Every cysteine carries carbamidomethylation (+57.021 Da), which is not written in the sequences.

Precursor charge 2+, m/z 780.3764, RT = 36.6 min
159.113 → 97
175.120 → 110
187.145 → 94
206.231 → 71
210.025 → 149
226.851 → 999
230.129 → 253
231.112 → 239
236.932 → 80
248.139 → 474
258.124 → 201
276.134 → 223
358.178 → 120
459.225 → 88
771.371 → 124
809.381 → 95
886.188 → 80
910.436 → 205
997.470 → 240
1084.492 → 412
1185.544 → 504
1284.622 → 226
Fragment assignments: 809.381 [y8], 910.436 [y9 +T], 997.470 [y10 +S], 1084.492 [y11 +S], 1185.544 [y12 +T], 1284.622 [y13 +V], 276.134 [b2 +QF], 258.124 [b2-H2O], 358.178 [b3-NH3], 459.225 [b4-NH3], 248.139 [a2], 771.371 [precursor-H2O^2]
Peptide: QFVTSSTTFNRGGSA
Assignment confidence: fairly high
Modified residues: none
Molecular formula: C66H102N20O24
Cleavages seen: 6 of 14
Specificity: one end was not made by the enzyme

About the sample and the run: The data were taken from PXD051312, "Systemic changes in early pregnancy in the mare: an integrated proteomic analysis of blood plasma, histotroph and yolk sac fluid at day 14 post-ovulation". Species of origin: Equus caballus. Cleaved with trypsin. Precursors were fragmented using HCD.